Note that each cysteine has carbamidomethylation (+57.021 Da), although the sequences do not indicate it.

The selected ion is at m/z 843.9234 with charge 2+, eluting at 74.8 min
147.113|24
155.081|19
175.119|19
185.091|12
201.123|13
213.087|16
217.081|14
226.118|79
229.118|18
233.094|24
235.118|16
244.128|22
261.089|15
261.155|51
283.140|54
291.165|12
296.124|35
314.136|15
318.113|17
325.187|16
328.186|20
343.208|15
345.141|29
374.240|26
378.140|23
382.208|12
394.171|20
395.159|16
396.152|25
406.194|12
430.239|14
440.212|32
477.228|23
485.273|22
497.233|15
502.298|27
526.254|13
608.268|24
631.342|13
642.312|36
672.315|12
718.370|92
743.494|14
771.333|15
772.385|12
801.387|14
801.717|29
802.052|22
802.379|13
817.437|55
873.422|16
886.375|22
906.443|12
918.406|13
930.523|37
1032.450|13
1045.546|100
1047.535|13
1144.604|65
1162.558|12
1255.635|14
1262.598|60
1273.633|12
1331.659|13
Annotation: none made
Call: no confident match
Observed mass: 1685.832 Da

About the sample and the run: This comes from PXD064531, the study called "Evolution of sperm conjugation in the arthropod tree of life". Experimental condition: organism: Cuerna striata; material: spermatostyles (pooled from several males); extract: SDS-PAGE gel slice, in-gel tryptic digest; fraction: gel slice 2. Peptides were produced with trypsin as the protease. MS/MS acquired on Orbitrap Fusion Lumos.